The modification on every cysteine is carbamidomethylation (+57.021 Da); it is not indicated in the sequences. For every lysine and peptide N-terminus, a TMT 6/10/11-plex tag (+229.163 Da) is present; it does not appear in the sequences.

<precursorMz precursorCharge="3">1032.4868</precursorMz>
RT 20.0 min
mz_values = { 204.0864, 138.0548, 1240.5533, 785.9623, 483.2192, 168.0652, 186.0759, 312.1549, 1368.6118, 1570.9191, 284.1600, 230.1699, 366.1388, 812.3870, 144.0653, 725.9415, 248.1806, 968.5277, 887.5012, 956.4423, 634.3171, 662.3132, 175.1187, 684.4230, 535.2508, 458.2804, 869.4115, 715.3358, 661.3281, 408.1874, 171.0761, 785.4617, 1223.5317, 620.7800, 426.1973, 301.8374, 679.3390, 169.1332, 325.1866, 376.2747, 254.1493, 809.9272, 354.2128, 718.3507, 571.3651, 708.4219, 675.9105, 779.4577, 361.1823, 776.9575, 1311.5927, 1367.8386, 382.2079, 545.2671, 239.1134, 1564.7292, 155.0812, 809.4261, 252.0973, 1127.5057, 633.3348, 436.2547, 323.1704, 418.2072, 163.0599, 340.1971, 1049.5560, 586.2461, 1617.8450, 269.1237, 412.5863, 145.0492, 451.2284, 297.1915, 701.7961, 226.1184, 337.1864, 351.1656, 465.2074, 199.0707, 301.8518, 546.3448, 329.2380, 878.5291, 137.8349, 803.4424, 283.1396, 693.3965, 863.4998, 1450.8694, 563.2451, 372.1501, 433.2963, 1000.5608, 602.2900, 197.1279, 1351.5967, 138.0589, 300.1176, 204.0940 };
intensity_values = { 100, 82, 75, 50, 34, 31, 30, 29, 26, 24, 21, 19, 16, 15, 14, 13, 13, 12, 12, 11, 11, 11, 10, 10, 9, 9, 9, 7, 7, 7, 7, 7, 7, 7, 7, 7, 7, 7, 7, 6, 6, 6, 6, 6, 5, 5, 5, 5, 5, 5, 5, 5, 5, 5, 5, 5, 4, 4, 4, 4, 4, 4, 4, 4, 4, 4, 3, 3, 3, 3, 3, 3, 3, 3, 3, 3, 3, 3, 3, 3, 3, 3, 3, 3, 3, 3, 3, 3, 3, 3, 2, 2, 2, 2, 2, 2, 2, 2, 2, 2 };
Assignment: VEIHAVN(HexNAc3Hex6Fuc1)K, very likely
Modifications: an N-glycan of composition HexNAc3Hex6Fuc1 on N7 | Chemical formula: C122[13C]8H217N17[15N]2O65 | Calculated monoisotopic mass: 3094.4468 Da | Error: -2.7 ppm | Bond coverage: 7 of 7 | Protein: Hemocyanin type 2 (A0A7R6MNQ8) | Position in protein: 2441-2448 | Order taken from the database: none
Ion assignments: 376.2747 (y_1) | 329.2380 (b_1) | 458.2804 (b_2) | 571.3651 (b_3) | 708.4219 (b_4) | 779.4577 (b_5) | 878.5291 (b_6) | 138.0548 (ox HexNAc fragment) | 144.0653 (ox HexNAc fragment) | 168.0652 (ox HexNAc-2H2O) | 186.0759 (ox HexNAc-H2O) | 204.0864 (ox HexNAc) | 366.1388 (ox HexHexNAc) | 684.4230 (Y0++) | 785.9623 (Y1++) | 887.5012 (Y2++) | 968.5277 (Y3++) | 1049.5560 (Y4++) | 1367.8386 (Y0) | 1570.9191 (Y1) | 451.2284 (internal EIHA) | 230.1699 (intact tag)

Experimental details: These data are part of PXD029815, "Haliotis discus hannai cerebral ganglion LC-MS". Organism of origin: Haliotis discus hannai. The protease used was trypsin. Data were collected with HCD fragmentation on LTQ FT.